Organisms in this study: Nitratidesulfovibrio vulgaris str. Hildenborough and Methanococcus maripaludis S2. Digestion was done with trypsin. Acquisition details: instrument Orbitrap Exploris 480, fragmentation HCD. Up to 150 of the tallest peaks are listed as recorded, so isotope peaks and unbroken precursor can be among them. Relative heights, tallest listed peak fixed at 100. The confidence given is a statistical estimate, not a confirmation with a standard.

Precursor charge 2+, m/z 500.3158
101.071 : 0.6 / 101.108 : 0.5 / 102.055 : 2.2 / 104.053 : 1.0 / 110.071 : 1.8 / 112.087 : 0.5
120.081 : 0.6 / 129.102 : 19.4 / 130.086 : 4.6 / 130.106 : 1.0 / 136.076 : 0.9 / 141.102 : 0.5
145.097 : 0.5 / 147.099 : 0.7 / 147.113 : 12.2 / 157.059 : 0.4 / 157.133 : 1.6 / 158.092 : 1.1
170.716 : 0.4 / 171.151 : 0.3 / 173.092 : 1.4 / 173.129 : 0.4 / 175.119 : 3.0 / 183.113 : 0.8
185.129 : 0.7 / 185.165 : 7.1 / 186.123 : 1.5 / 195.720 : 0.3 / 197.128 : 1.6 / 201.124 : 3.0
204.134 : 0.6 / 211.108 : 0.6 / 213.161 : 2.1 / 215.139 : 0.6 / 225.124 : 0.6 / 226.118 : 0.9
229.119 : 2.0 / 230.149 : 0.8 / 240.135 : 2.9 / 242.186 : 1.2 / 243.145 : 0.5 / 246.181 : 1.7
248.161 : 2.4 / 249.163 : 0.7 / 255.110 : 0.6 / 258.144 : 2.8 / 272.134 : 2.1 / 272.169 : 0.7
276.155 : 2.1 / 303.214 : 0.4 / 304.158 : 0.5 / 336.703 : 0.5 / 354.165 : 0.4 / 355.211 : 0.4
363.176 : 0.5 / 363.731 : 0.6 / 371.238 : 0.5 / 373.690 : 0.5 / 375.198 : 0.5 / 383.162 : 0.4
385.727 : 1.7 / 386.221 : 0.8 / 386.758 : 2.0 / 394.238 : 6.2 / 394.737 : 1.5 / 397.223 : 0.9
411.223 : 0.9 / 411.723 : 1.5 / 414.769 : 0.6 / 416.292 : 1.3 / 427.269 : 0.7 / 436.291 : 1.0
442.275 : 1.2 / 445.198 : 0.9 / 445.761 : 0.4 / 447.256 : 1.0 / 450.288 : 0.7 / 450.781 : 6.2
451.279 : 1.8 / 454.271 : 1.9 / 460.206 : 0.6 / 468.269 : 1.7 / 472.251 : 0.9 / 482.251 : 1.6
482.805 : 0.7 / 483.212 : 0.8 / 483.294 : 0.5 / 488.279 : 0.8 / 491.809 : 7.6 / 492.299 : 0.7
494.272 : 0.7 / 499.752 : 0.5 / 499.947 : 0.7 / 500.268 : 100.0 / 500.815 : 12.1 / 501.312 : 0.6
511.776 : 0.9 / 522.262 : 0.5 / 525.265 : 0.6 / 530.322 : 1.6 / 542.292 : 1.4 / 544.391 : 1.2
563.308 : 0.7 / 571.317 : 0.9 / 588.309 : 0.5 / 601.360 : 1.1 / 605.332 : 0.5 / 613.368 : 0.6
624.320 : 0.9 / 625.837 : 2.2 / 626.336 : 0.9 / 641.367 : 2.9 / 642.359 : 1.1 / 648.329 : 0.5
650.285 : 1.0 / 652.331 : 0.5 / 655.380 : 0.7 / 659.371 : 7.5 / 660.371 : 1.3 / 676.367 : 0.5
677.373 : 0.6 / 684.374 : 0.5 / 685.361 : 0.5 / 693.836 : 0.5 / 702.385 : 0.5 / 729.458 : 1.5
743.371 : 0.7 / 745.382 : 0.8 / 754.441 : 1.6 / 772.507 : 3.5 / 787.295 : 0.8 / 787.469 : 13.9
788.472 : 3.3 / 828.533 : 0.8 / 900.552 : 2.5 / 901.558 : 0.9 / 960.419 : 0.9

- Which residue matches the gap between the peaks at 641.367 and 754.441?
  The separation is 113.074, consistent with leucine or isoleucine (L/I) at residue mass 113.084.

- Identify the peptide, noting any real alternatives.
  VLKENGIVK
Confidence in the match: 99%

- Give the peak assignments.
  129.102 -> y1-H2O, 787.469 -> y7, 147.113 -> y1, 491.809 -> parent-NH3 2+, 659.371 -> y6, 185.165 -> a2, 394.238 -> y7 2+, 450.781 -> y8 2+, 130.086 -> y1-NH3, 788.472 -> y7 iso1, 240.135 -> int. KE-H2O, 641.367 -> b6, 258.144 -> int. KE, 900.552 -> y8, 102.055 -> imm E, 213.161 -> b2, 451.279 -> y8 2+ iso1, 385.727 -> y7-NH3 2+, 246.181 -> y2, 754.441 -> b7, 530.322 -> y5, 394.737 -> y7 2+ iso1, 660.371 -> y6 iso1, 416.292 -> y4, 242.186 -> int. LK, 442.275 -> y8-NH3 2+, 642.359 -> y6-NH3, 130.106 -> y1-H2O iso1, 901.558 -> y8 iso1, 230.149 -> int. KE-CO, 427.269 -> b8 2+, 613.368 -> a6, 101.108 -> imm K

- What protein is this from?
  HTH arsR-type domain-containing protein (MMP0460, Q6M013, Methanococcus maripaludis), residues 422 to 430.